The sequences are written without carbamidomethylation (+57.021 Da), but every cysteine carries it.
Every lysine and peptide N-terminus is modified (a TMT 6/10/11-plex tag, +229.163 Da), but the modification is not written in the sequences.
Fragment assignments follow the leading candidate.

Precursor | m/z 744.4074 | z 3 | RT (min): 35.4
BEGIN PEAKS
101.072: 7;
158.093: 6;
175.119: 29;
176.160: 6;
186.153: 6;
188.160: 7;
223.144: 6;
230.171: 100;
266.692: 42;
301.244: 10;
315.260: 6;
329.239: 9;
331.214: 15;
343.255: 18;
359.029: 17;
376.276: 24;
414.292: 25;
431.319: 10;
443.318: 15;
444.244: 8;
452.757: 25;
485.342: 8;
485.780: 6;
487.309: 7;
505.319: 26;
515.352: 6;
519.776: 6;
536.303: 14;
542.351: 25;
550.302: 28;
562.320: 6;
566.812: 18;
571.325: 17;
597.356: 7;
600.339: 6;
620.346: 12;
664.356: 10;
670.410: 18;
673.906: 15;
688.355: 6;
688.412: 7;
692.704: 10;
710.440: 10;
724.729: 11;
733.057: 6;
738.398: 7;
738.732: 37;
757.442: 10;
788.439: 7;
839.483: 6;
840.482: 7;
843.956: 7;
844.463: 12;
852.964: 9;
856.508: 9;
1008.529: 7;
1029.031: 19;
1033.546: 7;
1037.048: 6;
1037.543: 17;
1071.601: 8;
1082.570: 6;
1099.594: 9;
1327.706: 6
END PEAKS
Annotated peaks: 175.12 (y1), 266.69 (y2++), 331.21 (y3++), 452.76 (y5++), 1033.55 (y6), 566.81 (y7++), 688.36 (y9++), 329.24 (b1), 485.34 (b2), 856.51 (b5), 485.78 (b6++), 1099.59 (b7), 550.30 (b7++), 1327.71 (b9), 664.36 (b9++), 158.09 (y1-NH3), 515.35 (y2-NH3), 444.24 (y5-NH3++), 597.36 (b3-NH3), 710.44 (b4-NH3), 839.48 (b5-NH3), 1082.57 (b7-NH3), 301.24 (a1), 1071.60 (a7), 738.40 (precursor-H2O+++), 738.73 (precursor-NH3+++), 230.17 (tag ion)
Call: VRELENEVENEQ(+0.98)KR
Estimated probability: 80%
Lower-ranked matches: VRELENEVEN(+0.98)EQKR (prob. 20%)
Species: Mus musculus
Observed mass: 2230.200 Da

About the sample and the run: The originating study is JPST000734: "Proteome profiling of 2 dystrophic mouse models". organism=Mus musculus. Sample conditions: strain: C57BL/6 background; material: tibialis anterior muscle; health: mixed: healthy and Duchenne muscular dystrophy models; time: 80 weeks of age; multiplexed genotypes: wild type, mdx, mdx52 (3 mice each); fraction: IEF fraction 53. Digestion: trypsin. Acquisition details: instrument Q Exactive, fragmentation HCD.